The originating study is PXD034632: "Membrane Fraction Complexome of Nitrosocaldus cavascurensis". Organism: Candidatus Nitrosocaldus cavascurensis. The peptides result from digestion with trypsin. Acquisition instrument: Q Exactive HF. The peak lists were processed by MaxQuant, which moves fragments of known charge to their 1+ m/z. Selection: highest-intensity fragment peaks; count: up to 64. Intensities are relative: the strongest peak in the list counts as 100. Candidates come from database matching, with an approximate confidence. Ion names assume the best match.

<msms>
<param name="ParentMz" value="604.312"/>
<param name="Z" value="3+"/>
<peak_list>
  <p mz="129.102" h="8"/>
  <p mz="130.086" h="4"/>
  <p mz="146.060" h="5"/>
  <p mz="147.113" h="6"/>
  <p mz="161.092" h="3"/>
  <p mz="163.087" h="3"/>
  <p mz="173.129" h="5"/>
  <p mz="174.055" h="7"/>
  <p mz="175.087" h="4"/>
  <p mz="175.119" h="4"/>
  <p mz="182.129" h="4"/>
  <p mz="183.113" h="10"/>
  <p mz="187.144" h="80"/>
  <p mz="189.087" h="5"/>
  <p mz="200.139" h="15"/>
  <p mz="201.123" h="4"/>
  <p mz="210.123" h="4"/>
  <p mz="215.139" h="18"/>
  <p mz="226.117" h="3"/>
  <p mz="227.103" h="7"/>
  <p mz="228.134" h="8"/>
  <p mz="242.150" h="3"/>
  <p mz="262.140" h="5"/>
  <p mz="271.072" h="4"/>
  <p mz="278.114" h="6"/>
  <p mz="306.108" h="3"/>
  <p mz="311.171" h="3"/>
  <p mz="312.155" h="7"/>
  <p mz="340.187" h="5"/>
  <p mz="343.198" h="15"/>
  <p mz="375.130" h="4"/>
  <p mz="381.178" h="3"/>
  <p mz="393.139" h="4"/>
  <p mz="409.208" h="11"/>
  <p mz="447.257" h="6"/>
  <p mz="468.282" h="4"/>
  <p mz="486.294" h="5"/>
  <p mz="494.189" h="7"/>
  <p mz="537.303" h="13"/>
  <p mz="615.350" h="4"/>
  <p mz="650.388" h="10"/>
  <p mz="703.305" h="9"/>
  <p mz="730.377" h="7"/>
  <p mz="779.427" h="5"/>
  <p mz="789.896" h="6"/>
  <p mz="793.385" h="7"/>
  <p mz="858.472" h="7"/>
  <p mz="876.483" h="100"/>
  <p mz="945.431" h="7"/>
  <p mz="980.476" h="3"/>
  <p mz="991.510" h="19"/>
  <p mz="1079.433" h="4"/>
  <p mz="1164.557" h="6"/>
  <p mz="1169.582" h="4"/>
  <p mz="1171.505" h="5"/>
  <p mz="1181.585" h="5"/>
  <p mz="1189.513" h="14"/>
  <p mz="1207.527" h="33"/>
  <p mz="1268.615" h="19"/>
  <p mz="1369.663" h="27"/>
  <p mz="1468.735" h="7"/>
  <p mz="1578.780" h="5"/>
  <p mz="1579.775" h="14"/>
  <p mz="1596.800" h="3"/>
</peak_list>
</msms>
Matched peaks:
y1-18 129.10
y1-17 130.09
y1 147.11
int(TS-28) 161.09
int(VT-28) 173.13
int(VT-18) 183.11
a2 187.14
int(TS) 189.09
int(QV-28) 200.14
int(VT) 201.12
b2 215.14
int(PE) 227.10
int(QV) 228.13
int(LQ) 242.15
y2 262.14
int(SW(+3.99)) 278.11
int(W(+3.99)D) 306.11
int(PEI) 340.19
b3 343.20
int(SW(+3.99)D-18) 375.13
int(SW(+3.99)D) 393.14
y3 409.21
int(PEIK) 468.28
int(TSW(+3.99)D) 494.19
y4 537.30
int(PEIKF) 615.35
y5 650.39
int(PEIKFD) 730.38
y6 779.43
y13-18(2+) 789.90
y7-18 858.47
y7 876.48
y8 991.51
y9-17 1164.56
y9 1181.59
y10 1268.62
y11 1369.66
y12 1468.74
y13-18 1578.78
y13-17 1579.78
y13 1596.80
Best hit: TLQVTSW(+3.99)DPEIKFDK
Match confidence: 90%
Monoisotopic mass: 1809.9149 Da; Bond coverage: 13 of 14; Taxon: Candidatus Nitrosocaldus; Observed mass: 1809.914 Da